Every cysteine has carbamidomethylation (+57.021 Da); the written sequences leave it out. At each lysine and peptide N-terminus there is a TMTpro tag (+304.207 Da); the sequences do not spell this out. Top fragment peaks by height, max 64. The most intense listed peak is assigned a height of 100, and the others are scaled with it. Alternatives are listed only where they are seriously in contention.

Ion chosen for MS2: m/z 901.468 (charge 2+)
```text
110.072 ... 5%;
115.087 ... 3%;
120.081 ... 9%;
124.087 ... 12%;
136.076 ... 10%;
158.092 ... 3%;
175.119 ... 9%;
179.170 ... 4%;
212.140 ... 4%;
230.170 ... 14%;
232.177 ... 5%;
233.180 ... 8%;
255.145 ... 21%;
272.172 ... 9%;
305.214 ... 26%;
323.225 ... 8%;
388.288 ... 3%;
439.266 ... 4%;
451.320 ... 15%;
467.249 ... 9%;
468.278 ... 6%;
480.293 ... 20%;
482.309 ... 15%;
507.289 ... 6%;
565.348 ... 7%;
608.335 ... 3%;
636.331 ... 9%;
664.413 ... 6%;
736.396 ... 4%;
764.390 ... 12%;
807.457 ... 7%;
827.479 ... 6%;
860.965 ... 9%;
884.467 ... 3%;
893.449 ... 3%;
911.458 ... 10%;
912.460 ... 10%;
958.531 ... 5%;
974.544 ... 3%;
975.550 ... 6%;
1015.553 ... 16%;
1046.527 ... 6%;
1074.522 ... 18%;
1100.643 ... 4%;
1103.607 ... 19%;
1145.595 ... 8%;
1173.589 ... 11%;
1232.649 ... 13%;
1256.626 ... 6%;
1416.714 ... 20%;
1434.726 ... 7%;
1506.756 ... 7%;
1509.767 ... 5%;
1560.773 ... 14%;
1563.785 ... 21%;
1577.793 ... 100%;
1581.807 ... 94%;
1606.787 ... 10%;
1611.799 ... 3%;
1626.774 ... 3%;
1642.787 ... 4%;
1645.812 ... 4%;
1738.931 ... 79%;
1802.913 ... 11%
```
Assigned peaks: 175.119 is y1 +R | 272.172 is y2 +P | 482.309 is y4 +PL | 507.289 is b1 +W(ox) | 636.331 is b2 +E | 764.390 is b3 +Q | 911.458 is b4 +F | 1074.522 is b5 +Y | 1173.589 is b6 +V | 158.092 is y1-NH3 | 255.145 is y2-NH3 | 565.348 is y5-CH4SO | 664.413 is y6-CH4SO | 827.479 is y7-CH4SO | 974.544 is y8-CH4SO | 893.449 is b4-H2O | 1256.626 is b7-CH4SO | 608.335 is a2 | 736.396 is a3 | 1046.527 is a5 | 1145.595 is a6 | 120.081 is imm(F) | 136.076 is imm(Y) | 305.214 is cleaved tag | 912.460 is b4 iso1
Top candidate: W(ox)EQFYVM(ox)PLPR, probable
Modified residues: oxidation on W1 and oxidation on M7; Chemical formula: C79[13C]7H125N17[15N]2O21S; Cleavages seen: 9 of 10; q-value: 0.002; Observed mass: 1800.921 Da; Residues the ladder does not order: P8-L9

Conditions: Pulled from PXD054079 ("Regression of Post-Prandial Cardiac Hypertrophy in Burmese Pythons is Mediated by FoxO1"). The sample comes from Python bivittatus. Experimental condition: material: heart ventricle tissue; mixed: pooled feeding timepoints (TMT multiplex). Cleavage enzyme: trypsin. The experiment used Q Exactive HF-X as its mass spectrometer. Charge deconvolution was applied to those fragments whose charge was readable.